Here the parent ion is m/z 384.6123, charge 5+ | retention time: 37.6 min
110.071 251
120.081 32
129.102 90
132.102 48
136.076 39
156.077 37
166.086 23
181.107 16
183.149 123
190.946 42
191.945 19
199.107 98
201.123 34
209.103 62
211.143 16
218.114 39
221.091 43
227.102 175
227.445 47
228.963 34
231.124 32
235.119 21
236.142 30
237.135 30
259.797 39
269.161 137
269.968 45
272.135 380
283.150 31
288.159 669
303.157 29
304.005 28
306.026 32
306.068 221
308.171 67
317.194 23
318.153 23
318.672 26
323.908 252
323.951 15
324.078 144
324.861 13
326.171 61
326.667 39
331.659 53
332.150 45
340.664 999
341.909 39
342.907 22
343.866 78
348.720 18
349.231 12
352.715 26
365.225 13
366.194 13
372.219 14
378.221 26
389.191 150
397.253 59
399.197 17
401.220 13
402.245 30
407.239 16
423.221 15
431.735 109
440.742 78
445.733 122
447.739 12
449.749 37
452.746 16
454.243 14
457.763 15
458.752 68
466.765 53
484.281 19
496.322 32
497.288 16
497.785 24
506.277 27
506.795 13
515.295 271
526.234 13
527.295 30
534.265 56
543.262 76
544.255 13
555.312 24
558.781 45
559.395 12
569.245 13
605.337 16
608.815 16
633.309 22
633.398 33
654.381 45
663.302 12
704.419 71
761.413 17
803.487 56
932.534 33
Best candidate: DRRDHPLPEVAHVKHL (99%)
Modified residues: none | Elemental formula: C84H135N29O23 | Bond coverage: 13 of 15 | Source protein: Cytochrome c oxidase subunit 4 isoform 1, mitochondrial (COX4I1, P13073) | Organism: Homo sapiens | Neutral mass: 1918.025 Da | Order not fixed by the main ion series: D1-R2, R3-D4
Interpreted peaks: y_1 = 132.102; y_2 = 269.161; y_3 = 397.253; y_4 = 496.322; y_5²⁺ = 317.194; y_6 = 704.419; y_6²⁺ = 352.715; y_7 = 803.487; y_7²⁺ = 402.245; y_8 = 932.534; y_8²⁺ = 466.765; y_9²⁺ = 515.295; y_9³⁺ = 343.866; b_2 = 272.135; b_4 = 543.262; b_5²⁺ = 340.664; b_5³⁺ = 227.445; b_6²⁺ = 389.191; b_6³⁺ = 259.797; b_7²⁺ = 445.733; b_9²⁺ = 558.781; y_8-H2O²⁺ = 457.763; b_4-NH3 = 526.234; b_5-H2O²⁺ = 331.659; b_5-NH3²⁺ = 332.150; int(AH-CO) = 181.107; int(PL-CO) = 183.149; int(PE-CO) = 199.107; int(AH) = 209.103; int(PL) = 211.143; int(PE) = 227.102; int(HP) = 235.119; int(HV) = 237.135; int(VAH) = 308.171; int(PEV) = 326.171; int(VAHV) = 407.239; int(PEVAH) = 534.265; Imm-H = 110.071

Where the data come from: Biological source: Homo sapiens. How were the ions fragmented? By HCD.